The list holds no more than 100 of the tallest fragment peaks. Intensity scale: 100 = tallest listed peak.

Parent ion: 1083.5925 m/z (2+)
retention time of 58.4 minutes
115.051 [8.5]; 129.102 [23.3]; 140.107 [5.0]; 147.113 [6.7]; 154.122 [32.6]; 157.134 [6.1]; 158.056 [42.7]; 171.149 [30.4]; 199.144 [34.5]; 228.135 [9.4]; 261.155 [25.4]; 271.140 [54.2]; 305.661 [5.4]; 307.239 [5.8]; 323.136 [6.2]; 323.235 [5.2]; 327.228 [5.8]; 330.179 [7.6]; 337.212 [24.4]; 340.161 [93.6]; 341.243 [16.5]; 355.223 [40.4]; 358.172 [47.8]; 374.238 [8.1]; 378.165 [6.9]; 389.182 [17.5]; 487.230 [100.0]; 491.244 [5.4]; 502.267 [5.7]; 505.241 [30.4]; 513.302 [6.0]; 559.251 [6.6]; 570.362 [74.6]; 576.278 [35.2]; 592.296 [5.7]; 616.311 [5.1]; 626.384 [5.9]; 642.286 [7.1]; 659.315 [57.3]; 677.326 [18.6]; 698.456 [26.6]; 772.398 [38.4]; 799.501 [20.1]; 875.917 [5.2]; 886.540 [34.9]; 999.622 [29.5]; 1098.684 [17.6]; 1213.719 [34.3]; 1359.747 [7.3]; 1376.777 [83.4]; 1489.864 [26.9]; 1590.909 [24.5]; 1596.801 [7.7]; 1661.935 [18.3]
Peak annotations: 129.102 y1-H2O, 147.113 y1, 158.056 b1, 228.135 int. LN, 261.155 y2, 271.140 b2, 330.179 a3, 340.161 b3-H2O, 358.172 b3, 374.238 y3, 378.165 int. YDV, 487.230 b4-H2O, 505.241 b4, 559.251 b5-NH3, 570.362 y5, 576.278 b5, 659.315 b6-H2O, 677.326 b6, 698.456 y6, 772.398 b7-H2O, 799.501 y7, 886.540 y8, 999.622 y9, 1098.684 y10, 1213.719 y11, 1359.747 y12-NH3, 1376.777 y12, 1489.864 y13, 1590.909 y14, 1661.935 y15
Assignment: (+43.01)-NLSFATIYDVLSTKPVLNK
Confidence: high
Precursor error: -1.3 ppm
Share of listed intensity explained: 77%
Backbone bonds with an ion: 17 of 18
Source protein: Acid ceramidase (Asah1, Q9WV54)
Location: 347-365
Species: Mus musculus
Neutral mass: 2165.170 Da
Order not fixed by the main ion series: P15-V16

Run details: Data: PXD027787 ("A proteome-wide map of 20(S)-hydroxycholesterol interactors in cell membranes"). Sampled organism(s): Mus musculus. Enzyme used for proteolysis: trypsin. Note that fragmentation was by HCD.